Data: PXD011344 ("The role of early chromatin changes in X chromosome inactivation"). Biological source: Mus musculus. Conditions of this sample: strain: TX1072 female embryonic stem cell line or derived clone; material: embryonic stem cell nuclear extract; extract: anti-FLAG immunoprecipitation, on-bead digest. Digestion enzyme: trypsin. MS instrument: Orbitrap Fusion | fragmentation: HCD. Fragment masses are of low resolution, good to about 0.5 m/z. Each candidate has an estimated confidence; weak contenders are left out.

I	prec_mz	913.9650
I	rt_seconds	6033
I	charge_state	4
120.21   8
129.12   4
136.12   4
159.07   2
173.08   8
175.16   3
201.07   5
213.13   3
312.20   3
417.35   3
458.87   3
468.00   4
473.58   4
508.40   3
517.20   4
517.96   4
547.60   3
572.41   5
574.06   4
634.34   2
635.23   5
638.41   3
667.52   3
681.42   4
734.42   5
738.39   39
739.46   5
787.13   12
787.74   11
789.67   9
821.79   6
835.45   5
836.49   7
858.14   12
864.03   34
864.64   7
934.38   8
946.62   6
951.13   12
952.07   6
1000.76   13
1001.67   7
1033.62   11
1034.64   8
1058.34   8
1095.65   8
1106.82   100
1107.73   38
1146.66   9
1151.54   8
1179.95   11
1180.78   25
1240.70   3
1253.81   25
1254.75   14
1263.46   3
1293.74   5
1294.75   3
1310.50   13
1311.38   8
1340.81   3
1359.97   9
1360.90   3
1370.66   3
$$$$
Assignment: TVPAHVETVVLFFPDVWHCLPTRSEWETLSR selected as M+1
Match probability: 75%
Fragment assignments:
175.16  y1
681.42  y11++
789.67  y13++
858.14  y14++
951.13  y15++
1000.76  y16++
1058.34  y17++
1106.82  y18++
1179.95  y19++
787.13  y19+++
1253.81  y20++
1310.50  y21++
1359.97  y22++
1151.54  y29+++
201.07  b2
734.42  b7
835.45  b8
934.38  b9
468.00  b9++
1033.62  b10
1146.66  b11
1293.74  b12
173.08  a2
120.21  immonium F
159.07  immonium W
1034.64  b10 13C
1294.75  b12 13C